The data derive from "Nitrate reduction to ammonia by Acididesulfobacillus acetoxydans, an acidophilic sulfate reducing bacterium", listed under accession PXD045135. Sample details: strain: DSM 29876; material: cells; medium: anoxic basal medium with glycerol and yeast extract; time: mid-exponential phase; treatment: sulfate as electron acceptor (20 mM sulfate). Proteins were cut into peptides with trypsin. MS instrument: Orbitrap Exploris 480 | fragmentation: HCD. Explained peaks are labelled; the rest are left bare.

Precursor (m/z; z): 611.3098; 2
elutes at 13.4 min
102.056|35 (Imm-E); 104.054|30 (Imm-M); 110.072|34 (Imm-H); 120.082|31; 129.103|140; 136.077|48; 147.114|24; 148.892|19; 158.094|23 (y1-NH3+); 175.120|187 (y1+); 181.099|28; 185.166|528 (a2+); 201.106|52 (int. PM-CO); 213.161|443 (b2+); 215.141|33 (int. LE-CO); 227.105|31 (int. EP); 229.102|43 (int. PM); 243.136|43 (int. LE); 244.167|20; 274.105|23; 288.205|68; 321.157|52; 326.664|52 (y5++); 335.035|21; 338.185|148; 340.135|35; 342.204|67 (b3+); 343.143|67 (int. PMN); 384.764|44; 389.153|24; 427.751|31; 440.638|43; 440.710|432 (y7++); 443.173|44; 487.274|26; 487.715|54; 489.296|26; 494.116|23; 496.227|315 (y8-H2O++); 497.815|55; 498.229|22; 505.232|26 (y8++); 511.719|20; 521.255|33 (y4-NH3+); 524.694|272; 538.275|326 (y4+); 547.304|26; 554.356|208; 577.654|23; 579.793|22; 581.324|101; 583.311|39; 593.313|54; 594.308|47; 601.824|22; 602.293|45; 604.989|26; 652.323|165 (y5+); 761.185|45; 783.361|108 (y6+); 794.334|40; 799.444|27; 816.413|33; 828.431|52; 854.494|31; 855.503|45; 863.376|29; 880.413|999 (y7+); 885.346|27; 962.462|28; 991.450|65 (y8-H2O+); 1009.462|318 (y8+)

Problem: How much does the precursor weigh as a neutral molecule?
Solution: It is 1220.605 Da, since (m/z − 1.00728) × 2 gives that value.

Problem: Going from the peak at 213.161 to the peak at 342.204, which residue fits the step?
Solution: The spacing comes out at 129.043. That corresponds to glutamate (E), residue mass 129.043.

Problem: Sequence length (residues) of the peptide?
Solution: 10 residues long.

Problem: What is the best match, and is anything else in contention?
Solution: VLEPMNPHER (prob. 0.99)

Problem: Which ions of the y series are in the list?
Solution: y1, y4, y5, y6, y7 and y8.

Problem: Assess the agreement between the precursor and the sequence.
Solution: The calculated m/z is 611.3059, so the error is +6.4 ppm.

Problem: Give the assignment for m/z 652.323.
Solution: The ion observed at m/z 652.323 is y5+. It represents the last 5 residues (NPHER), charge 1+.